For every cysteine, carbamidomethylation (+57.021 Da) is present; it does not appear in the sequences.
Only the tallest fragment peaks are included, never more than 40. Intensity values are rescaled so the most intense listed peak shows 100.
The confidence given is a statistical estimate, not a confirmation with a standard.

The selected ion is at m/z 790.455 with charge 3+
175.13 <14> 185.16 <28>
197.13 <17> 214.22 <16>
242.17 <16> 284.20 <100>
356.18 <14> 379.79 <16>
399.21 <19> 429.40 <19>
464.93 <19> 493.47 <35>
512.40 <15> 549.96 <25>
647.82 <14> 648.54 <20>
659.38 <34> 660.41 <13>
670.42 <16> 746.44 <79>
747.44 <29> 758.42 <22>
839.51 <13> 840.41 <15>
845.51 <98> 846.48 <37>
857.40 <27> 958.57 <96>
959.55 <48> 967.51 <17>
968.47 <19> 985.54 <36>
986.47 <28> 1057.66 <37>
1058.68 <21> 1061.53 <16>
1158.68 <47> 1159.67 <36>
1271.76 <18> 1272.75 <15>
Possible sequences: {"QLMSQVAVAGLLTVLVSFLDVR(+10)": "secure, 99%"}
Modifications: a heavy SILAC label on R22 | Chemical formula: C101[13C]6H183N23[15N]4O30S | Bond coverage: 16 of 21
Interpreted peaks: y2 = 284.20, y7 = 845.51, y8 = 958.57, y6 = 746.44, y8 isotope = 959.55, y10 = 1158.68, y7 isotope = 846.48, y9 = 1057.66, b10 = 985.54, y10 isotope = 1159.67, b10^2+ = 493.47, y5 = 659.38, y6 isotope = 747.44, b10 isotope = 986.47, y1 = 185.16, b8 = 857.40, b11^2+ = 549.96, b7 = 758.42, y9 isotope = 1058.68, b9^2+ = 464.93, b8^2+ = 429.40, y3 = 399.21, b10-NH3 = 968.47, y11 = 1271.76, b10-H2O = 967.51, b2 = 242.17, b7^2+ = 379.79, a2 = 214.22, b6-NH3 = 670.42, y11 isotope = 1272.75, b8-NH3 = 840.41, y4 = 512.40, b13-H2O^2+ = 647.82, b3-NH3 = 356.18, y5 isotope = 660.41, b8-H2O = 839.51

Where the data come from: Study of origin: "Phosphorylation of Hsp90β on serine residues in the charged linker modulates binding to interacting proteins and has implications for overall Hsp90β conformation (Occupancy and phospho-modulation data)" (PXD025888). The sample is from Homo sapiens. The instrument used was Orbitrap Fusion. The fragment scans are low resolution (about ±0.5 m/z).